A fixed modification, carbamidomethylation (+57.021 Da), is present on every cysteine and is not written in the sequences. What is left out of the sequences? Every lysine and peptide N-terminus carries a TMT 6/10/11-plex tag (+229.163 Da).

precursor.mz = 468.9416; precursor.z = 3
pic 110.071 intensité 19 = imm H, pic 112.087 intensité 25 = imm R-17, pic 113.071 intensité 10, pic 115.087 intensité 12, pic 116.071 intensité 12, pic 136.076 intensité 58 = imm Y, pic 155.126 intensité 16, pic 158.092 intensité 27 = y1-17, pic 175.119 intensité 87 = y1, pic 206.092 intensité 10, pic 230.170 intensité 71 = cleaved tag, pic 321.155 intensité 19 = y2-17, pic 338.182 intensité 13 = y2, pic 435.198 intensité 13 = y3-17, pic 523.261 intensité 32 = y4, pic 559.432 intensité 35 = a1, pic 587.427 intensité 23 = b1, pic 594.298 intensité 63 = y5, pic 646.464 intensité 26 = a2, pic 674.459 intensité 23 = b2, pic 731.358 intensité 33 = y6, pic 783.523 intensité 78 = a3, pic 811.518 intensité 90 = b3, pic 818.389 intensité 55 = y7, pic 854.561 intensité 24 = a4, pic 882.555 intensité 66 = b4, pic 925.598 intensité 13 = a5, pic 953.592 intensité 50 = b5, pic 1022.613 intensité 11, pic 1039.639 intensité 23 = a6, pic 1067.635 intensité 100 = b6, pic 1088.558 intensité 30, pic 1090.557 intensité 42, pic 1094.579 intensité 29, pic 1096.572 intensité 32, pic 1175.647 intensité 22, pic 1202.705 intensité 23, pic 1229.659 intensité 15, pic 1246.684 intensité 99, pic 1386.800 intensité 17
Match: KSHAANYR
Match confidence: secure, 99%
PTMs: only the fixed ones
Formula: C56[13C]8H103N17[15N]2O16
Mass error: -0.7 ppm
Cleavages seen: 7 of 7
Order taken from the database: none

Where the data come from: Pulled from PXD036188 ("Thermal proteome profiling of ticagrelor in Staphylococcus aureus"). Taxon: Staphylococcus aureus. Recorded for this sample: tmt mix: ticagrelor doses and temperatures (2D thermal proteome profiling). Enzyme used for proteolysis: trypsin. Which instrument? Q Exactive.